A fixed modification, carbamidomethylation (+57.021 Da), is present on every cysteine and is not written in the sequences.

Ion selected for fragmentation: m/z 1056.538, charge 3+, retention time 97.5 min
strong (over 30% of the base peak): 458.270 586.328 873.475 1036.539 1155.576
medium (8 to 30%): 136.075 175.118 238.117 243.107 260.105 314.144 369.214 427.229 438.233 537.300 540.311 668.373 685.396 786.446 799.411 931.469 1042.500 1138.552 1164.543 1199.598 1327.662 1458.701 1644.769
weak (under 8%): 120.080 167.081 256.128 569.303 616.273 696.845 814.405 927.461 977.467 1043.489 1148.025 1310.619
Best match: NQALLQMQDIPSAISVMQYYSTVQPSVR (0.99)
Chemical formula: C138H223N37O44S2
Monoisotopic mass: 3166.5791 Da
Cleavages seen: 19 of 27
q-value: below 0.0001
Order not fixed by the main ion series: N1-Q2, P11-V16, P25-V27
Explained peaks:
136.075	immonium Y
175.118	y_1
238.117	internal PSA-H2O
243.107	b_2
256.128	internal PSA
260.105	internal QM
314.144	b_3
369.214	internal IPSA
427.229	b_4
458.270	y_4
540.311	b_5
569.303	y_5-NH3
586.328	y_5
668.373	b_6
685.396	y_6
786.446	y_7
799.411	b_7
873.475	y_8
927.461	b_8
1036.539	y_9
1042.500	b_9
1138.552	b_10-NH3
1155.576	b_10
1199.598	y_10
1310.619	y_11-NH3
1327.662	y_11
1458.701	y_12

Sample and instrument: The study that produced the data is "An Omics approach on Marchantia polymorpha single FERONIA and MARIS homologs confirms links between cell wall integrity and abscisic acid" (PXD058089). Sampled organism(s): Marchantia polymorpha. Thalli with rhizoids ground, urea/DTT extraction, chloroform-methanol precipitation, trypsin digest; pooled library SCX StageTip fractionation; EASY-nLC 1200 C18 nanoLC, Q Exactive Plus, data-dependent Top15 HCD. Experimental condition: run type: fraction series; material: thallus with rhizoids; pooled conditions: Tak-1, Tak-2, Mpfer-1, Mpmri-1; extract: strong cation exchange fractionation; fraction: SCX fraction 8. Digestion enzyme: trypsin. Acquisition: HCD on Q Exactive Plus.